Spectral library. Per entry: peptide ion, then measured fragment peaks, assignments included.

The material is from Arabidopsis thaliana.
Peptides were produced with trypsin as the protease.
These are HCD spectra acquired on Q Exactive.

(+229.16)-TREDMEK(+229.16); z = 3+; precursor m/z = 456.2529
    110.072  22
    136.076  34
    175.119  13
    226.720  27
    230.171  63 (tag ion)
    232.142  8
    244.163  16 (b2(2+))
    248.182  13
    294.688  12
    308.685  8 (b3(2+))
    317.197  10
    317.692  10
    330.208  37
    331.217  8 (b1)
    336.674  7
    366.199  100 (b4(2+))
    376.277  53 (y1)
    384.695  9
    470.294  12 (b2-NH3)
    482.242  6
    487.309  14 (y2-H2O)
    496.242  13 (b6(2+))
    505.243  29
    505.322  35 (y2)
    569.294  12
    596.301  11
    597.302  14
    599.335  14 (b3-NH3)
    604.812  23
    605.313  55
    605.815  58
    636.360  45 (y3)
    714.364  41 (b4-NH3)
    731.399  6 (b4)
    751.386  12 (y4)
    845.401  8 (b5-NH3)
    1050.485  6
    1052.491  11
    1054.491  9
    1056.504  9
Confidence: fairly confident

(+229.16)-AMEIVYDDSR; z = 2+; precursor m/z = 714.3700
    136.078  14 (immonium Y)
    158.096  14 (y1-NH3)
    175.122  24 (y1)
    188.163  6
    226.720  45
    230.174  72 (tag ion)
    248.186  9
    262.155  100 (y2)
    273.218  9 (a1)
    301.212  14 (b1)
    301.250  7
    329.246  8
    376.283  12
    377.186  14 (y3)
    489.259  80
    489.342  6
    561.298  15 (b3)
    562.304  19
    563.303  21
    574.348  9
    602.345  47
    674.387  9 (b4)
    675.388  20
    676.382  17
    684.358  6
    687.434  12
    706.877  18
    716.935  6
    729.410  14
    773.458  6 (b5)
    774.462  8
    775.462  15
    1053.559  7
    1129.519  10
    1168.578  18
    1200.573  7
    1255.633  9
    1271.624  15
    1272.639  24
    1274.640  24
Confidence: confident